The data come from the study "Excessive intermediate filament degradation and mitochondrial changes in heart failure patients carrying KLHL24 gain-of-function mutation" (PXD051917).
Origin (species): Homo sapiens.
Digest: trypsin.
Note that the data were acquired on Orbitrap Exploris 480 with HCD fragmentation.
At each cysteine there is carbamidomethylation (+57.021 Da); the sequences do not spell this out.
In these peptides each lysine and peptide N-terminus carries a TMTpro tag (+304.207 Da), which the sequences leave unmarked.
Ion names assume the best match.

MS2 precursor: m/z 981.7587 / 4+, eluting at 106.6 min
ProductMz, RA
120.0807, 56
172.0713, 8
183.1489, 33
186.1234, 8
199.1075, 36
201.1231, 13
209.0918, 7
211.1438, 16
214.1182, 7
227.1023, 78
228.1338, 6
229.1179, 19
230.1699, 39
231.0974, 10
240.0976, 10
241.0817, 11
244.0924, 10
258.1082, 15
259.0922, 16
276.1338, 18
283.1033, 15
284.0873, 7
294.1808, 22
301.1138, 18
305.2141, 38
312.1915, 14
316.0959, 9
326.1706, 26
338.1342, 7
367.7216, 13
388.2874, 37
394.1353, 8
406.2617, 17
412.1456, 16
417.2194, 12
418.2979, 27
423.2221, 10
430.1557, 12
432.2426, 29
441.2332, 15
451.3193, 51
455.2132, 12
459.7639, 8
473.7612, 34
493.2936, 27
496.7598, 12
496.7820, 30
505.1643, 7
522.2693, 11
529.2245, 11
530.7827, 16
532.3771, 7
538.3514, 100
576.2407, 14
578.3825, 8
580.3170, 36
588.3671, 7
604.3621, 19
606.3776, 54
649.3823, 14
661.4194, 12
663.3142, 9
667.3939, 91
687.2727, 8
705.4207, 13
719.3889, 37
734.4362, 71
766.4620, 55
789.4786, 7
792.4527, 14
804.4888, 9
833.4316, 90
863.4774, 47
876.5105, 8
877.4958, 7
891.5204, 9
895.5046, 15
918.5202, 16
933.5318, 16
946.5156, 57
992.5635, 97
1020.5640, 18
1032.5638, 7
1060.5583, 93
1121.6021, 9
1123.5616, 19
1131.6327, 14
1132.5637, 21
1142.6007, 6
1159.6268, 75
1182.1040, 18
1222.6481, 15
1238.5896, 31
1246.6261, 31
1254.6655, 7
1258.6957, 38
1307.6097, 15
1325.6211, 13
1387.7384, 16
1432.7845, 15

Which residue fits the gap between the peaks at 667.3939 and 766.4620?
gap=99.0681; residue=valine (V); residue mass=99.0684

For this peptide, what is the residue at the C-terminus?
Residue: lysine (K).

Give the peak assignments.
y1 +K 451.3193 | y2 +S 538.3514 | y3 +E 667.3939 | y4 +V 766.4620 | y5 +E 895.5046 | y6 +P 992.5635 | y6++ 496.7820 | y7 +E 1121.6021 | y8 +T 1222.6481 | y10 +PI 1432.7845 | b1 +T 406.2617 | b2 +S 493.2936 | b3 +L 606.3776 | b4 +Q 734.4362 | b5 +E 863.4774 | b7 +EM 1123.5616 | b8 +D 1238.5896 | b9 +S 1325.6211 | b15++ 1132.5637 | b16++ +V 1182.1040 | b17++ +E 1246.6261 | y3-H2O 649.3823 | y5-H2O 877.4958 | b3-H2O 588.3671 | b9-H2O 1307.6097 | a3 578.3825 | internal PIT-H2O 294.1808 | internal PIT 312.1915 | internal VEP 326.1706 | internal EPIT 441.2332 | internal EPEV 455.2132 | internal KVE 661.4194 | internal GSQK 705.4207 | internal QKVE 789.4786 | Imm-F 120.0807 | tag ion 305.2141

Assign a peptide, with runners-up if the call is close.
TSLQEEMDSFSGSQKVEPITEPEVESK, probability 0.99

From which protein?
Titin (TTN, Q8WZ42), residues 4184 to 4210.